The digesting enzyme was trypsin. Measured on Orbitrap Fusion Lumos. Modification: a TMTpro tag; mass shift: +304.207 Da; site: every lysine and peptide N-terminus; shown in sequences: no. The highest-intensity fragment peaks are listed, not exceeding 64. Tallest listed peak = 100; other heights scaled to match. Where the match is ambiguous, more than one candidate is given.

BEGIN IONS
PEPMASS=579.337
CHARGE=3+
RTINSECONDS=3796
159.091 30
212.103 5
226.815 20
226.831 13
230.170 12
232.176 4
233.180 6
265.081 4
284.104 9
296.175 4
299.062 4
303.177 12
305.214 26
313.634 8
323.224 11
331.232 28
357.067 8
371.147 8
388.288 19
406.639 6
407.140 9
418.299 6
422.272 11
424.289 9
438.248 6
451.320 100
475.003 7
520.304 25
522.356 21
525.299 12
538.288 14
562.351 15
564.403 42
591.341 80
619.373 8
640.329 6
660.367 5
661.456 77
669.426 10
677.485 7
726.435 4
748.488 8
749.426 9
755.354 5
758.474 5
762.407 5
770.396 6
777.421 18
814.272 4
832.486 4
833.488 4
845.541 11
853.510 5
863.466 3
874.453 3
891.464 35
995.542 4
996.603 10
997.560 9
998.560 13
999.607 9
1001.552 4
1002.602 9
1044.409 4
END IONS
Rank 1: SQAWNPSPLK (firm)
Modified residues: only the fixed ones
Formula: C67[13C]14H128N16[15N]4O21
Matched intensity: 55%
Cleavages seen: 8 of 9
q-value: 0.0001
Order not shown by the fragments: S1-Q2
Assigned peaks:
451.32	y1
564.40	y2
661.46	y3
331.23	y3²⁺
748.49	y4
845.54	y5
520.30	b2
591.34	b3
777.42	b4
891.46	b5
749.43	a4
863.47	a5
212.10	int NP
159.09	imm W
305.21	intact tag